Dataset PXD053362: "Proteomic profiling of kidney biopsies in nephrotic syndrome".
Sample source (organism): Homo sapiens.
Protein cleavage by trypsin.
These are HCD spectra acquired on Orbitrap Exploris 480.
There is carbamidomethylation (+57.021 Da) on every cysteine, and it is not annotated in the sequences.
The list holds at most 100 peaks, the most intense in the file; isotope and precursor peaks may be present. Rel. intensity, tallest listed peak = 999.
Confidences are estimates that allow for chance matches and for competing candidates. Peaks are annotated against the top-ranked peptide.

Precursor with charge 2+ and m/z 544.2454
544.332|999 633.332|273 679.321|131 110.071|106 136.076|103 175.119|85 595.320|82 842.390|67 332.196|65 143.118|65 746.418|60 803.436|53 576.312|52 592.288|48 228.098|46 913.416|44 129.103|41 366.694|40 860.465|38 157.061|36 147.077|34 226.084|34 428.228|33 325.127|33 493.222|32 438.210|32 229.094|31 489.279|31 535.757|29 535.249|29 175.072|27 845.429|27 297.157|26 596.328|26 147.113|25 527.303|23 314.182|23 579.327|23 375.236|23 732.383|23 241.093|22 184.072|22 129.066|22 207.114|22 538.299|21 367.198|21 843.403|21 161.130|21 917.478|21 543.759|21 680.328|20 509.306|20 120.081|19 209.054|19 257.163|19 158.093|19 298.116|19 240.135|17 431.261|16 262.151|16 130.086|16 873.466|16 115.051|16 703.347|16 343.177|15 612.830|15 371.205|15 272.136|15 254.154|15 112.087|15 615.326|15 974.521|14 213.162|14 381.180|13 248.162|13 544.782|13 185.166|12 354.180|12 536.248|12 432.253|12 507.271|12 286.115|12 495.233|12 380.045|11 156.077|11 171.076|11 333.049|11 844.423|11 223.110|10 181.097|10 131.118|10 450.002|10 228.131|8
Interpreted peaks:
y1 +R: 175.119
y2 +S: 262.151
y4 +CA: 493.222
y5 +V: 592.288
y6 +S: 679.321
y7 +Y: 842.390
y8 +A: 913.416
b2 +SS: 175.072
y1-NH3: 158.093
b2-H2O: 157.061
b3-H2O: 228.098
a2: 147.077
precursor-H2O++: 535.249
Imm-R-NH3: 112.087
Imm-Y: 136.076
y6 iso1: 680.328
Interpretation: SSAYSVCASR
Conf.: 99%
Mods: only the fixed ones | Calculated monoisotopic mass: 1086.4764 Da | Precursor neutral mass: 1086.476 Da | Specificity: one end was not made by the enzyme